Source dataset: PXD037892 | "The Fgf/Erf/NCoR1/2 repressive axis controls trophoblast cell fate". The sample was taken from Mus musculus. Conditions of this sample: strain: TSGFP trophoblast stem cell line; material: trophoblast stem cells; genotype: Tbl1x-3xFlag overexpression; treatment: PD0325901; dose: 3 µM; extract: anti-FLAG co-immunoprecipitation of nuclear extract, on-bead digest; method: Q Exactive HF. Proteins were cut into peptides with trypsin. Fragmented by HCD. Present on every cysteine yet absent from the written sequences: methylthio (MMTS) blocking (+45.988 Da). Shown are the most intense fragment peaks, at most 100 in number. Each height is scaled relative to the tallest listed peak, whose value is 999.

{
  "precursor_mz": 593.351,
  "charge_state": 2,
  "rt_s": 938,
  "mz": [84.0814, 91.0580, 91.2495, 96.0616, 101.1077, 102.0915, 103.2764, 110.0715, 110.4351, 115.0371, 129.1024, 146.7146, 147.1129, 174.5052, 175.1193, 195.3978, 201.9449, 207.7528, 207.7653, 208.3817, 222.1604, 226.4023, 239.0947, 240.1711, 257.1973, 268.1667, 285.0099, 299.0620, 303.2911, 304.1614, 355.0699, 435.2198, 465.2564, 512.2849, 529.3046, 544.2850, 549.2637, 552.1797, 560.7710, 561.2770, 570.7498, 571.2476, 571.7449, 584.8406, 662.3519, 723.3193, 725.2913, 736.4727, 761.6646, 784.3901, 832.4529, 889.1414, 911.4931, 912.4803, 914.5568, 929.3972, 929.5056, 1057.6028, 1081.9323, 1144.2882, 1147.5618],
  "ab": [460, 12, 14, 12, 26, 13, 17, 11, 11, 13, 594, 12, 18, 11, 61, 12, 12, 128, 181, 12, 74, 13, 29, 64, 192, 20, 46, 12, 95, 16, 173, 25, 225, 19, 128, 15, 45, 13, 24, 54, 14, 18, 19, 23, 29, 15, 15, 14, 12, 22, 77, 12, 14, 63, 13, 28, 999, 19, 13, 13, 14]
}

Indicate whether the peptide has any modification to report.
No, none to report.

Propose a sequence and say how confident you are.
KKPGLLNSSNK
How sure: very high, 99%
Runners-up: nothing close

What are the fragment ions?
84.0814 [imm(K-NH3)], 101.1077 [a1], 129.1024 [y1-H2O], 147.1129 [y1], 240.1711 [b2-NH3], 257.1973 [b2], 268.1667 [internal-PGL], 435.2198 [y4], 465.2564 [y9++], 529.3046 [y10++], 549.2637 [y5], 584.8406 [parent-NH3++], 662.3519 [y6], 832.4529 [y8], 911.4931 [y9-H2O], 912.4803 [y9-NH3], 929.5056 [y9], 1057.6028 [y10]

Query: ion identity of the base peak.
The ion y9 accounts for m/z 929.5056: the last 9 residues (PGLLNSSNK), charge 1+.